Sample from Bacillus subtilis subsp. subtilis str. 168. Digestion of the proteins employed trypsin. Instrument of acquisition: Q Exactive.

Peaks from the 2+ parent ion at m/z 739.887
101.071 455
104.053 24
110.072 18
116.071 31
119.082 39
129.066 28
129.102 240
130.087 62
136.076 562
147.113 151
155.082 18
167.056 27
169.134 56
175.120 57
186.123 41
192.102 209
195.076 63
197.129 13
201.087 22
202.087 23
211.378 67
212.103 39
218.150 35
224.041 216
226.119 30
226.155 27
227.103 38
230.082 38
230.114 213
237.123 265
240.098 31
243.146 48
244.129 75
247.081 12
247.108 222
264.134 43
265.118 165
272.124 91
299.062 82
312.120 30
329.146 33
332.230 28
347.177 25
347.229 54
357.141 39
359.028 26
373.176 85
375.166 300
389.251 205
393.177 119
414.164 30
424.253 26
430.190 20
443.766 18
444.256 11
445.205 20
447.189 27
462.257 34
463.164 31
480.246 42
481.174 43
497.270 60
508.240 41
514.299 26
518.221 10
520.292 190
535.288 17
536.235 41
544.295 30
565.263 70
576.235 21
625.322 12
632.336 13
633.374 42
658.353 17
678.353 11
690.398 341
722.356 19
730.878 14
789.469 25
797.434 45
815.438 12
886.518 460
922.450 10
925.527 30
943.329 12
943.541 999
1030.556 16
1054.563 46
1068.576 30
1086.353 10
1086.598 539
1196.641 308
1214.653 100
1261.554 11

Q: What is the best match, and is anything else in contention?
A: YTQE[+14.0157]GPVGLMGGKK - good

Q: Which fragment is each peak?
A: 147.11 -> y1+ | 332.23 -> y3+ | 389.25 -> y4+ | 520.29 -> y5+ | 633.37 -> y6+ | 690.40 -> y7+ | 789.47 -> y8+ | 886.52 -> y9+ | 443.77 -> y9++ | 943.54 -> y10+ | 1086.60 -> y11+ | 1214.65 -> y12+ | 658.35 -> y13++ | 265.12 -> b2+ | 393.18 -> b3+ | 536.24 -> b4+ | 129.10 -> y1-H2O+ | 130.09 -> y1-NH3+ | 535.29 -> y11-NH3++ | 1196.64 -> y12-H2O+ | 247.11 -> b2-H2O+ | 375.17 -> b3-H2O+ | 518.22 -> b4-H2O+ | 576.24 -> b5-NH3+ | 237.12 -> a2+ | 508.24 -> a4+ | 730.88 -> precursor-H2O++ | 155.08 -> internal-GP | 169.13 -> internal-PV-CO | 186.12 -> internal-GK | 197.13 -> internal-PV | 201.09 -> internal-E[+14.0157]G | 212.10 -> internal-TQ-H2O | 230.11 -> internal-TQ | 243.15 -> internal-GGK | 244.13 -> internal-QE[+14.0157]-CO | 272.12 -> internal-QE[+14.0157] | 329.15 -> internal-QE[+14.0157]G | 430.19 -> internal-TQE[+14.0157]G | 101.07 -> immonium Q | 104.05 -> immonium M | 136.08 -> immonium Y